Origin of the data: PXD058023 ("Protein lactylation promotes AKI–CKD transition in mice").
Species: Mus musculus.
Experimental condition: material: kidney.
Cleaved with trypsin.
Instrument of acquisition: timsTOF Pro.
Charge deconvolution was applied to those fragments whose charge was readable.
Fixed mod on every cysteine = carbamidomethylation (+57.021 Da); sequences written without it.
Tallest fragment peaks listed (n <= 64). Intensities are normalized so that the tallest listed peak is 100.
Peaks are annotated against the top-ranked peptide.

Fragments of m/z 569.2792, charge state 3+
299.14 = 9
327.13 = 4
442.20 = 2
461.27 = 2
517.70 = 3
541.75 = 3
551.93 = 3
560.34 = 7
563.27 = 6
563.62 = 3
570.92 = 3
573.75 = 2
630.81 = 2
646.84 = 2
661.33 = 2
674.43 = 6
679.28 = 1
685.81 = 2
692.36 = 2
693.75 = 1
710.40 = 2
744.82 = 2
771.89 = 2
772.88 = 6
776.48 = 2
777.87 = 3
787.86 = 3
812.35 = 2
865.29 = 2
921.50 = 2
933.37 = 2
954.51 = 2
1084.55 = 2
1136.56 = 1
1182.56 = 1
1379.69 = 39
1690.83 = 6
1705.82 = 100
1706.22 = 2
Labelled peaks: 461.27 -> y4+, 560.34 -> y5+ +V, 921.50 -> y8+ +M(+15.99)TL, 1084.55 -> y9+ +Y, 646.84 -> y11++ +AH, 1379.69 -> y12+ +S, 771.89 -> y13++ +Y, 327.13 -> b2+ +YY, 573.75 -> b9++, 299.14 -> a2+, 563.27 -> parent-H2O+++, 1705.82 -> parent+
Top hit: YYSAHYM(+15.99)TLVVQSK
Conf.: 0.99
Molecular formula: C78H116N18O23S | Monoisotopic mass: 1704.8181 Da | Precursor error: -1.4 ppm | Intensity explained: 73% | Protein: Nardilysin (Nrdc, Q8BHG1) | Protein positions: 384-397 | Order not fixed by the main ion series: A4-H5, M7-L9, V11-K14